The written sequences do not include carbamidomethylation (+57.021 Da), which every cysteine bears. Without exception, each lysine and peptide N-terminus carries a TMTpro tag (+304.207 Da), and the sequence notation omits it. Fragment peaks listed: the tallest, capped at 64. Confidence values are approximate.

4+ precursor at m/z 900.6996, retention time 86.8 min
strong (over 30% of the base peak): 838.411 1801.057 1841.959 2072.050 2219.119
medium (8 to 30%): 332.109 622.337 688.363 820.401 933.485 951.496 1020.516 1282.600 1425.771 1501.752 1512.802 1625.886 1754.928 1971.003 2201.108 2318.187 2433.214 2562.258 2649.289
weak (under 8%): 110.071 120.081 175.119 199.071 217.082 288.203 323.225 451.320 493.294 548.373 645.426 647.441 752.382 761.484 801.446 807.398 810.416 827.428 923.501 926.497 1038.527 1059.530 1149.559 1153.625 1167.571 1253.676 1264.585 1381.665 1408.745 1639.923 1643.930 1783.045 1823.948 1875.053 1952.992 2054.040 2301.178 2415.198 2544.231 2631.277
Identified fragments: 175.119 = y1, 288.203 = y2, 688.363 = y6, 801.446 = y7, 1059.530 = y9, 1425.771 = y12, 1512.802 = y13, 1625.886 = y14, 1754.928 = y15, 1841.959 = y16, 1971.003 = y17, 2072.050 = y18, 2219.119 = y19, 2318.187 = y20, 2433.214 = y21, 2562.258 = y22, 2649.289 = y23, 493.294 = b2, 622.337 = b3, 838.411 = b5, 951.496 = b6, 1038.527 = b7, 1167.571 = b8, 1282.600 = b9, 1381.665 = b10, 1408.745 = y12-NH3, 1823.948 = y16-H2O, 1952.992 = y17-H2O, 2054.040 = y18-H2O, 2201.108 = y19-H2O, 2301.178 = y20-NH3, 2415.198 = y21-H2O, 2544.231 = y22-H2O, 2631.277 = y23-H2O, 820.401 = b5-H2O, 933.485 = b6-H2O, 1020.516 = b7-H2O, 1149.559 = b8-H2O, 1264.585 = b9-H2O, 810.416 = a5, 923.501 = a6, 199.071 = internal-ES-H2O, 217.082 = internal-ES, 332.109 = internal-SED, 120.081 = Imm-F
What it could be:
#1 STEESLSEDVFTESELSPIREELPSSELR | 99%
Calculated mass: 3598.7699 Da
Mass error: -0.2 ppm
Share of listed intensity explained: 84%
Bond coverage: 20 of 28
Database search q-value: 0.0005
Source protein: Oxidation resistance protein 1 (Oxr1, Q4V8B0)
Residues: 323-351
Species: Rattus norvegicus
Measured neutral mass: 3598.769 Da
Order not shown by the fragments: S1-T2, E4-S5, P18-R20, P24-E27
Further peaks fit a co-eluting peptide: LDMYVLNPVK, 2+, precursor 900.53. Ions: 451.320 = y1, 647.441 = y3, 761.484 = y4, 827.428 = b4, 926.497 = b5, 1153.625 = b7

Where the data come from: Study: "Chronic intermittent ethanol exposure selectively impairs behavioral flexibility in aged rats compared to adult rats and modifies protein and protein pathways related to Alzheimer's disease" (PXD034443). The biological source of the sample is Rattus norvegicus. Sample details: material: hippocampus; time: aged (70 weeks old at start); tmt mix: ethanol gavage and water gavage rats; fraction: 5. Enzyme used for proteolysis: trypsin. Data were collected on Q Exactive HF.